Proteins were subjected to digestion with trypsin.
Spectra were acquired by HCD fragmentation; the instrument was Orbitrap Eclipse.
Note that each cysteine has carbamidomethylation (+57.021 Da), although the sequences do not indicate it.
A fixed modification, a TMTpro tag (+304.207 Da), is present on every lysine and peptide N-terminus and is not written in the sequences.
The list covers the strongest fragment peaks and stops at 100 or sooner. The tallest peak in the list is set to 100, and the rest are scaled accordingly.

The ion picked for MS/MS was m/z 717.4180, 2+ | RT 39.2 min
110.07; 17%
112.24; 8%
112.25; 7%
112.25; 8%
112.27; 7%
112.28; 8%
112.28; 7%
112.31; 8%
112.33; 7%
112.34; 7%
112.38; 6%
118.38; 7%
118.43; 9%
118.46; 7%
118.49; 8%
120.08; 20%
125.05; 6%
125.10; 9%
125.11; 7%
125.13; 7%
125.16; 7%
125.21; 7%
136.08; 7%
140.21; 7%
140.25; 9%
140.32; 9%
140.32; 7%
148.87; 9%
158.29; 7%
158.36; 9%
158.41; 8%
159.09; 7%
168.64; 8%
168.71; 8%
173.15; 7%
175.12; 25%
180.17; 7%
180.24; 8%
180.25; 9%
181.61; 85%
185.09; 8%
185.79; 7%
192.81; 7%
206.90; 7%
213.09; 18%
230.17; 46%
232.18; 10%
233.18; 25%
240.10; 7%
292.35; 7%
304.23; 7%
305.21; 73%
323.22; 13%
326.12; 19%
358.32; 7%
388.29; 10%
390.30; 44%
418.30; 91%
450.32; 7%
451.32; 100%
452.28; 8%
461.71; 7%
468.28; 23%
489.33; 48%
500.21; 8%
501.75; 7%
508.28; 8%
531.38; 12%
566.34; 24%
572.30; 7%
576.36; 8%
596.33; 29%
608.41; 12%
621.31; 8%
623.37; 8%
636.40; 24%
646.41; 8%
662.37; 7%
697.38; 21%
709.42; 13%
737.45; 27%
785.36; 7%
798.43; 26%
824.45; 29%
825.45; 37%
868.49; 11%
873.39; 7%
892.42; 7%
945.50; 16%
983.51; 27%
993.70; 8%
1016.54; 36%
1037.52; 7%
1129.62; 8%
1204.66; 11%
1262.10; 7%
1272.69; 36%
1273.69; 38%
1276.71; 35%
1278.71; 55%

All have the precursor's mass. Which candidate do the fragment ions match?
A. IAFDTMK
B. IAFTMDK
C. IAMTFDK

IAFTMDK, candidate B. Count of matched b and y ions: 8 for A, 12 for B and 8 for C.

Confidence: high, 99%
Fragment ions:
451.32,y1
566.34,y2
697.38,y3
798.43,y4
945.50,y5
1016.54,y6
418.30,b1
489.33,b2
636.40,b3
737.45,b4
868.49,b5
983.51,b6
390.30,a1
608.41,a3
120.08,immonium F
305.21,whole tag